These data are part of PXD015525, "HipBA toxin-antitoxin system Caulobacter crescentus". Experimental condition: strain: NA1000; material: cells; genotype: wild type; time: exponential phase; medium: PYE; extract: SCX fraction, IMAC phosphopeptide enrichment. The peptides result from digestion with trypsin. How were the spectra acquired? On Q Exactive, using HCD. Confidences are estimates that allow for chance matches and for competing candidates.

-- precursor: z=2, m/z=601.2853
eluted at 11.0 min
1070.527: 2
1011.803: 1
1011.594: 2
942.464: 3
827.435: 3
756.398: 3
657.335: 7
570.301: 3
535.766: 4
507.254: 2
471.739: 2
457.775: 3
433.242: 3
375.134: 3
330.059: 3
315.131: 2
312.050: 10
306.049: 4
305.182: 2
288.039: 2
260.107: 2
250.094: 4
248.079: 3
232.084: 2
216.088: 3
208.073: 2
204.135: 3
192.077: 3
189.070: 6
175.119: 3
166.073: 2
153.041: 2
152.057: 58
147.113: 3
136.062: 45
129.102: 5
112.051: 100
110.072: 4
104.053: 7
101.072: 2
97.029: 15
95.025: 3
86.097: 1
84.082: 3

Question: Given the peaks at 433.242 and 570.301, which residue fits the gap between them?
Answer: Subtraction gives 137.059, which matches the residue mass of histidine (H) (137.059).

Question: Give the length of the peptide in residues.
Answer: Number of residues: 13.

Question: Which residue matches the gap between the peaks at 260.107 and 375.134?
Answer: Observed 115.027, residue mass 115.027, matched to aspartate (D).

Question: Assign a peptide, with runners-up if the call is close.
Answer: MGADAVSHGATGK
Probability: 99%

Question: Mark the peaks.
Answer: 84.082 immonium K-NH3, 104.053 immonium M, 110.072 immonium H, 129.102 y1-H2O, 147.113 y1, 189.070 b2, 204.135 y2, 260.107 b3, 305.182 y3, 375.134 b4, 433.242 y5, 471.739 y10^2, 507.254 y11^2, 535.766 y12^2, 570.301 y6, 657.335 y7, 756.398 y8, 827.435 y9, 942.464 y10, 1070.527 y12

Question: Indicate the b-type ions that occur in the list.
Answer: b2, b3 and b4.

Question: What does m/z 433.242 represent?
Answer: The m/z 433.242 peak is y5, meaning the last 5 residues (GATGK), charge 1+.

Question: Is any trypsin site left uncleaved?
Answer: No missed cleavages.

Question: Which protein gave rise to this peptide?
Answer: Argininosuccinate synthase (argG, B8GXL9), residues 114 to 126.